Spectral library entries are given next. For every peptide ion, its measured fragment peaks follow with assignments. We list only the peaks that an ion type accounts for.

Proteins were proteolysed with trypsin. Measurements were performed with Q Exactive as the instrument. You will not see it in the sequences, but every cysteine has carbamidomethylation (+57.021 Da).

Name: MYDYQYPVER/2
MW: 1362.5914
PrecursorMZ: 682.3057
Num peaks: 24
101.071 16 Q immonium
104.053 35 M immonium
136.076 100 Y immonium
158.093 10 y1-NH3
169.134 11 PV-CO internal
175.119 51 y1
197.128 9 PV internal
251.103 33 YD-CO internal
267.117 85 a2
279.098 16 YD internal
287.136 3 y2-NH3
292.129 9 YQ internal
326.172 10 PVE internal
407.157 11 DYQ internal
483.259 24 y4-NH3
500.284 60 y4
646.321 7 y5-NH3
663.349 39 y5
774.379 11 y6-NH3
791.404 42 y6
954.471 53 y7
1052.464 12 y8-NH3
1069.490 66 y8
1232.550 4 y9
Posterior probability: 99%

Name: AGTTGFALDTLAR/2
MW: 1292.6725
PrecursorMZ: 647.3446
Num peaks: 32
101.071 10 a2
120.081 36 F immonium
129.066 9 b2
131.082 3 GT-CO internal
141.066 6 GT-H2O internal
157.134 6 AL-CO internal
158.092 4 y1-NH3
159.077 10 GT internal
175.120 19 y1
185.128 7 AL internal
187.144 28 TL-CO internal
212.104 14 b3-H2O
215.139 9 TL internal
219.112 4 FA internal
229.129 5 y2-NH3
230.114 9 b3
246.156 7 y2
276.134 5 GFA internal
288.134 5 TGF-H2O internal
306.145 6 TGF internal
313.150 10 b4-H2O
330.166 5 LDT internal
359.240 6 y3
370.173 6 b5-H2O
460.289 44 y4
517.240 6 b6-H2O
575.315 33 y5
688.400 39 y6
759.436 83 y7
906.506 43 y8
963.524 100 y9
1064.582 19 y10
Posterior probability: 99%

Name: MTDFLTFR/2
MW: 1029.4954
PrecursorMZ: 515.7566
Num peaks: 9
120.081 100 F immonium
175.119 26 y1
205.100 19 a2
233.096 7 b2
423.234 16 y3
536.317 18 y4
683.385 57 y5
798.414 51 y6
899.461 37 y7
Posterior probability: 99%